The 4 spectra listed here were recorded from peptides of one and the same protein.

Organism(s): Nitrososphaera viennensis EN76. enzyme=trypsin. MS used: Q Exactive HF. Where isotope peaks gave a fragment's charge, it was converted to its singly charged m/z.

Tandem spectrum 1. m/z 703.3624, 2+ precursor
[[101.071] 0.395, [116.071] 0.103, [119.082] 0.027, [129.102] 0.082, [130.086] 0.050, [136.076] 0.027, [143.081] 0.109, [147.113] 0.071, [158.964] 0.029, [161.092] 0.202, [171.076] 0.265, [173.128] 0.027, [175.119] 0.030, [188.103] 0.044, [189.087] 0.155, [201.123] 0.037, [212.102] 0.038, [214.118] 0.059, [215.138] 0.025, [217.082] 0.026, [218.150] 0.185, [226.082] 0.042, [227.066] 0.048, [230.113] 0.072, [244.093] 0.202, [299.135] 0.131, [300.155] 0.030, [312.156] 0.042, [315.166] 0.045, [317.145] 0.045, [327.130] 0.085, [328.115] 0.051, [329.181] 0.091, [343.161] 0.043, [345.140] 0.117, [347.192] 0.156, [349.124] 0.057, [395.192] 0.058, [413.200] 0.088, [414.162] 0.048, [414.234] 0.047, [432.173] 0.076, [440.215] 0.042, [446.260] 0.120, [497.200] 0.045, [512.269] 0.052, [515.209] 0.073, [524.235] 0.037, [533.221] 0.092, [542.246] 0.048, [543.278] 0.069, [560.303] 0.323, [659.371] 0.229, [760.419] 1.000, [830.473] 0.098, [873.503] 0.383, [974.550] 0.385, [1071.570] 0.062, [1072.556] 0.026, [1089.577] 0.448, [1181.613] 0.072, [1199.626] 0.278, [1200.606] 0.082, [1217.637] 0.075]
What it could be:
  STQDTITVNVEAK (confident, 99%)
Ion assignments:
[[101.071] 0.395 (immonium Q), [116.071] 0.103 (unknown), [119.082] 0.027 (unknown), [129.102] 0.082 (y1-H2O), [130.086] 0.050 (y1-NH3), [136.076] 0.027 (unknown), [143.081] 0.109 (unknown), [147.113] 0.071 (y1), [158.964] 0.029 (unknown), [161.092] 0.202 (a2), [171.076] 0.265 (b2-H2O), [173.128] 0.027 (unknown), [175.119] 0.030 (unknown), [188.103] 0.044 (unknown), [189.087] 0.155 (b2), [201.123] 0.037 (y2-NH3), [212.102] 0.038 (int TQ-H2O), [214.118] 0.059 (int VN), [215.138] 0.025 (int TI), [217.082] 0.026 (int DT), [218.150] 0.185 (y2), [226.082] 0.042 (unknown), [227.066] 0.048 (unknown), [230.113] 0.072 (int TQ), [244.093] 0.202 (int QD), [299.135] 0.131 (b3-H2O), [300.155] 0.030 (int VEA), [312.156] 0.042 (unknown), [315.166] 0.045 (int TVN), [317.145] 0.045 (b3), [327.130] 0.085 (int TQD-H2O), [328.115] 0.051 (unknown), [329.181] 0.091 (y3-H2O), [343.161] 0.043 (int NVE), [345.140] 0.117 (int TQD), [347.192] 0.156 (y3), [349.124] 0.057 (unknown), [395.192] 0.058 (unknown), [413.200] 0.088 (unknown), [414.162] 0.048 (b4-H2O), [414.234] 0.047 (int TVNV), [432.173] 0.076 (b4), [440.215] 0.042 (unknown), [446.260] 0.120 (y4), [497.200] 0.045 (unknown), [512.269] 0.052 (unknown), [515.209] 0.073 (b5-H2O), [524.235] 0.037 (unknown), [533.221] 0.092 (b5), [542.246] 0.048 (unknown), [543.278] 0.069 (y5-NH3), [560.303] 0.323 (y5), [659.371] 0.229 (y6), [760.419] 1.000 (y7), [830.473] 0.098 (unknown), [873.503] 0.383 (y8), [974.550] 0.385 (y9), [1071.570] 0.062 (y10-H2O), [1072.556] 0.026 (y10-NH3), [1089.577] 0.448 (y10), [1181.613] 0.072 (unknown), [1199.626] 0.278 (y11-H2O), [1200.606] 0.082 (y11-NH3), [1217.637] 0.075 (y11)]

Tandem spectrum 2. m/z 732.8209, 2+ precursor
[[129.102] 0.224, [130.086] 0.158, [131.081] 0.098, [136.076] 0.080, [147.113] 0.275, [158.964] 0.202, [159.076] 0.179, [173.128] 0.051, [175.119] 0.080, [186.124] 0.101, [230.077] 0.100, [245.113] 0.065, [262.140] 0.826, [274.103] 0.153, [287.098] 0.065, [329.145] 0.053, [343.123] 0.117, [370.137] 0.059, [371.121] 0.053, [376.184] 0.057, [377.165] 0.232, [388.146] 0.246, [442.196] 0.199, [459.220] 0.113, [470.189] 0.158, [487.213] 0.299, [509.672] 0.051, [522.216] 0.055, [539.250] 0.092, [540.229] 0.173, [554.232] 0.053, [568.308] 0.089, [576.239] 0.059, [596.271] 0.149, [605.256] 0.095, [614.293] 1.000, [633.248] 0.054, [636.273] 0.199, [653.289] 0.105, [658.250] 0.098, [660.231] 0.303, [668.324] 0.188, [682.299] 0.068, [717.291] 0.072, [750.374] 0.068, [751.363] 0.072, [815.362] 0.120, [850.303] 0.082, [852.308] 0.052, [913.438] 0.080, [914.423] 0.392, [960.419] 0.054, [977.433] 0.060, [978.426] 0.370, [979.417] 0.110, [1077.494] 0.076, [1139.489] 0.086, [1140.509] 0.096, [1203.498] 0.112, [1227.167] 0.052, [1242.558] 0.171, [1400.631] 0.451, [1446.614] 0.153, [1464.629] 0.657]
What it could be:
  TGDNVYM[Oxidation]KYN[Deamidated]DK (confident, 99%)
Ion assignments:
[[129.102] 0.224 (y1-H2O), [130.086] 0.158 (y1-NH3), [131.081] 0.098 (a2), [136.076] 0.080 (immonium Y), [147.113] 0.275 (y1), [158.964] 0.202 (unknown), [159.076] 0.179 (b2), [173.128] 0.051 (unknown), [175.119] 0.080 (unknown), [186.124] 0.101 (unknown), [230.077] 0.100 (int DN), [245.113] 0.065 (y2-NH3), [262.140] 0.826 (y2), [274.103] 0.153 (b3), [287.098] 0.065 (int GDN), [329.145] 0.053 (int DNV), [343.123] 0.117 (unknown), [370.137] 0.059 (b4-H2O), [371.121] 0.053 (b4-NH3), [376.184] 0.057 (unknown), [377.165] 0.232 (y3), [388.146] 0.246 (b4), [442.196] 0.199 (unknown), [459.220] 0.113 (a5), [470.189] 0.158 (b5-NH3), [487.213] 0.299 (b5), [509.672] 0.051 (unknown), [522.216] 0.055 (y4-H2O), [539.250] 0.092 (y8(2+)), [540.229] 0.173 (y4), [554.232] 0.053 (unknown), [568.308] 0.089 (unknown), [576.239] 0.059 (unknown), [596.271] 0.149 (y9(2+)), [605.256] 0.095 (unknown), [614.293] 1.000 (unknown), [633.248] 0.054 (b6-NH3), [636.273] 0.199 (unknown), [653.289] 0.105 (unknown), [658.250] 0.098 (unknown), [660.231] 0.303 (unknown), [668.324] 0.188 (y5), [682.299] 0.068 (y11(2+)), [717.291] 0.072 (unknown), [750.374] 0.068 (unknown), [751.363] 0.072 (y6-CH4SO), [815.362] 0.120 (y6), [850.303] 0.082 (unknown), [852.308] 0.052 (unknown), [913.438] 0.080 (unknown), [914.423] 0.392 (y7-CH4SO), [960.419] 0.054 (y7-H2O), [977.433] 0.060 (unknown), [978.426] 0.370 (y7), [979.417] 0.110 (unknown), [1077.494] 0.076 (y8), [1139.489] 0.086 (unknown), [1140.509] 0.096 (unknown), [1203.498] 0.112 (b10), [1227.167] 0.052 (unknown), [1242.558] 0.171 (y10-CH4SO), [1400.631] 0.451 (unknown), [1446.614] 0.153 (unknown), [1464.629] 0.657 (prec)]

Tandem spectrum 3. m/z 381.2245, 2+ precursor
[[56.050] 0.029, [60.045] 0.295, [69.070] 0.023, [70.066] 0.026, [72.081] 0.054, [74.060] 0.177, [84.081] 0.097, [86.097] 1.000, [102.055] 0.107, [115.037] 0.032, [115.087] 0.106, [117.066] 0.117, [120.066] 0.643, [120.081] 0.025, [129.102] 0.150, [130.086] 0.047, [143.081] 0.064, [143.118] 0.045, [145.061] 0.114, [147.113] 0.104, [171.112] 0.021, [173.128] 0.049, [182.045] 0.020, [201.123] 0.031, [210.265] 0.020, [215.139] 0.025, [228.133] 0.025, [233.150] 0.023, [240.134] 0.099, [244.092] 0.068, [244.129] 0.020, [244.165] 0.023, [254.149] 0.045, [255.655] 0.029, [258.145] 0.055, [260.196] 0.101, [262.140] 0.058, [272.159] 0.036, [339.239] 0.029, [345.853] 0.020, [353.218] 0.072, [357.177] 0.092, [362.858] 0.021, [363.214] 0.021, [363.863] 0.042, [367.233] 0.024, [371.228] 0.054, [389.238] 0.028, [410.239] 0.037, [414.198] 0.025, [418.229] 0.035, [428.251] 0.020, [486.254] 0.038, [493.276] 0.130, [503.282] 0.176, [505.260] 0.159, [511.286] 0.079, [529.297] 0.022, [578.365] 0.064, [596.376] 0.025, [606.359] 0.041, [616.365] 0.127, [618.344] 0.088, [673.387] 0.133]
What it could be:
  EKIGTIT (confident, 98%)
Ion assignments:
[[56.050] 0.029 (unknown), [60.045] 0.295 (unknown), [69.070] 0.023 (unknown), [70.066] 0.026 (unknown), [72.081] 0.054 (unknown), [74.060] 0.177 (immonium T), [84.081] 0.097 (immonium K-NH3), [86.097] 1.000 (immonium L/I), [102.055] 0.107 (a1), [115.037] 0.032 (unknown), [115.087] 0.106 (unknown), [117.066] 0.117 (unknown), [120.066] 0.643 (y1), [120.081] 0.025 (unknown), [129.102] 0.150 (unknown), [130.086] 0.047 (unknown), [143.081] 0.064 (unknown), [143.118] 0.045 (unknown), [145.061] 0.114 (unknown), [147.113] 0.104 (unknown), [171.112] 0.021 (unknown), [173.128] 0.049 (unknown), [182.045] 0.020 (unknown), [201.123] 0.031 (unknown), [210.265] 0.020 (unknown), [215.139] 0.025 (y2-H2O), [228.133] 0.025 (unknown), [233.150] 0.023 (y2), [240.134] 0.099 (b2-H2O), [244.092] 0.068 (unknown), [244.129] 0.020 (unknown), [244.165] 0.023 (unknown), [254.149] 0.045 (int IGT-H2O), [255.655] 0.029 (unknown), [258.145] 0.055 (b2), [260.196] 0.101 (unknown), [262.140] 0.058 (unknown), [272.159] 0.036 (int IGT), [339.239] 0.029 (unknown), [345.853] 0.020 (unknown), [353.218] 0.072 (b3-H2O), [357.177] 0.092 (unknown), [362.858] 0.021 (unknown), [363.214] 0.021 (unknown), [363.863] 0.042 (unknown), [367.233] 0.024 (unknown), [371.228] 0.054 (b3), [389.238] 0.028 (unknown), [410.239] 0.037 (b4-H2O), [414.198] 0.025 (unknown), [418.229] 0.035 (unknown), [428.251] 0.020 (b4), [486.254] 0.038 (unknown), [493.276] 0.130 (unknown), [503.282] 0.176 (unknown), [505.260] 0.159 (unknown), [511.286] 0.079 (b5-H2O), [529.297] 0.022 (b5), [578.365] 0.064 (unknown), [596.376] 0.025 (unknown), [606.359] 0.041 (unknown), [616.365] 0.127 (unknown), [618.344] 0.088 (unknown), [673.387] 0.133 (unknown)]

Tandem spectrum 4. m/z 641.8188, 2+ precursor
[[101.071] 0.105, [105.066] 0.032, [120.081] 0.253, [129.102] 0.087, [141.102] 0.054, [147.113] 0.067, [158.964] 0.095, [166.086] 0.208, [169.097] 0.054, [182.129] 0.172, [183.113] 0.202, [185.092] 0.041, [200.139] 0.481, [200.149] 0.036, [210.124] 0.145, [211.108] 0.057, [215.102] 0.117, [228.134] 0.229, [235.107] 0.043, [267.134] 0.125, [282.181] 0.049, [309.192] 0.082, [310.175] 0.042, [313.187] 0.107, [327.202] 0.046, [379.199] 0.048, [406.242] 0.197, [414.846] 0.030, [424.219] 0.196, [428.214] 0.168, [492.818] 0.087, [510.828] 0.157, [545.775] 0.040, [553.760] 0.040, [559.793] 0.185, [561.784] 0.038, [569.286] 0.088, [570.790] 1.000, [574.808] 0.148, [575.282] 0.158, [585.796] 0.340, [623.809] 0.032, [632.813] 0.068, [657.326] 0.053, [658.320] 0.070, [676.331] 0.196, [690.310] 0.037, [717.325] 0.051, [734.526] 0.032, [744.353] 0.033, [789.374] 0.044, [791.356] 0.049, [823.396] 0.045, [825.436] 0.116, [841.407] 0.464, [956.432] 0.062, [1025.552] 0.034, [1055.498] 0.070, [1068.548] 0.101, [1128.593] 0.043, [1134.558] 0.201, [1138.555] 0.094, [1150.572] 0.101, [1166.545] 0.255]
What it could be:
  QVVDPSKDFTF (confident, 99%)
Ion assignments:
[[101.071] 0.105 (a1), [105.066] 0.032 (unknown), [120.081] 0.253 (immonium F), [129.102] 0.087 (unknown), [141.102] 0.054 (unknown), [147.113] 0.067 (unknown), [158.964] 0.095 (unknown), [166.086] 0.208 (y1), [169.097] 0.054 (unknown), [182.129] 0.172 (unknown), [183.113] 0.202 (unknown), [185.092] 0.041 (unknown), [200.139] 0.481 (a2), [200.149] 0.036 (unknown), [210.124] 0.145 (b2-H2O), [211.108] 0.057 (b2-NH3), [215.102] 0.117 (unknown), [228.134] 0.229 (b2), [235.107] 0.043 (unknown), [267.134] 0.125 (y2), [282.181] 0.049 (unknown), [309.192] 0.082 (b3-H2O), [310.175] 0.042 (b3-NH3), [313.187] 0.107 (int PSK), [327.202] 0.046 (b3), [379.199] 0.048 (unknown), [406.242] 0.197 (unknown), [414.846] 0.030 (unknown), [424.219] 0.196 (b4-H2O), [428.214] 0.168 (int DPSK), [492.818] 0.087 (unknown), [510.828] 0.157 (unknown), [545.775] 0.040 (unknown), [553.760] 0.040 (unknown), [559.793] 0.185 (unknown), [561.784] 0.038 (unknown), [569.286] 0.088 (unknown), [570.790] 1.000 (unknown), [574.808] 0.148 (unknown), [575.282] 0.158 (int PSKDF), [585.796] 0.340 (unknown), [623.809] 0.032 (unknown), [632.813] 0.068 (prec-H2O(2+)), [657.326] 0.053 (y5), [658.320] 0.070 (unknown), [676.331] 0.196 (int PSKDFT), [690.310] 0.037 (unknown), [717.325] 0.051 (unknown), [734.526] 0.032 (unknown), [744.353] 0.033 (y6), [789.374] 0.044 (unknown), [791.356] 0.049 (unknown), [823.396] 0.045 (y7-H2O), [825.436] 0.116 (unknown), [841.407] 0.464 (y7), [956.432] 0.062 (y8), [1025.552] 0.034 (unknown), [1055.498] 0.070 (y9), [1068.548] 0.101 (unknown), [1128.593] 0.043 (unknown), [1134.558] 0.201 (unknown), [1138.555] 0.094 (unknown), [1150.572] 0.101 (unknown), [1166.545] 0.255 (unknown)]

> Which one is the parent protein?
Uncharacterized protein (NVIE_016740, A0A060HS03).

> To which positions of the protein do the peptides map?
STQDTITVNVEAK (75-87), EKIGTIT (746-752), TGDNVYMKYNDK (1046-1057), QVVDPSKDFTF (1068-1078).

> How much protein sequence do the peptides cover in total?
4% of the sequence (43 out of 1202 residues).